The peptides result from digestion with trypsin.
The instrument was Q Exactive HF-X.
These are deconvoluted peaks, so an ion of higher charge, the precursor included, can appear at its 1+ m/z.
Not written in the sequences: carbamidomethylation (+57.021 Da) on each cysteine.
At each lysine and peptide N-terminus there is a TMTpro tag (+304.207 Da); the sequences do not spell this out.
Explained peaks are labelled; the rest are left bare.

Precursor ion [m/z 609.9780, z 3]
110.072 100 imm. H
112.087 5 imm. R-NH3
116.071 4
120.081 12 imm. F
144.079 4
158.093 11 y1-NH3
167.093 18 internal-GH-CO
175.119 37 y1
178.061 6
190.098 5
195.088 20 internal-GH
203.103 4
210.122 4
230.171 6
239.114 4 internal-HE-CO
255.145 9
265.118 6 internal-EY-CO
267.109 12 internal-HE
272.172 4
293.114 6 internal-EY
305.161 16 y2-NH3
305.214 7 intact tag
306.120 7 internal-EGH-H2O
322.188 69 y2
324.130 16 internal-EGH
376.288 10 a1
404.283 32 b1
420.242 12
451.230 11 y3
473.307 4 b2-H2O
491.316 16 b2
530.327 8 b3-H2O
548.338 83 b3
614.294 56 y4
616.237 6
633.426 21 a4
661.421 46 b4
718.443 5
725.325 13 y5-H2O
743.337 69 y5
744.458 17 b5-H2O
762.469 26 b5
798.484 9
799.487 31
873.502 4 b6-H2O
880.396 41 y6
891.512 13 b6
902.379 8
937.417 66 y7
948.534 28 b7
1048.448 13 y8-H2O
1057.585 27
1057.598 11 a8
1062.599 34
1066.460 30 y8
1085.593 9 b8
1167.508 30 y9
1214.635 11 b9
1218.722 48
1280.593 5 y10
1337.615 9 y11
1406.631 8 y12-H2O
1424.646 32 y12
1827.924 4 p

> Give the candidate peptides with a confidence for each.
  VSGLTEGHEYEFR - 0.99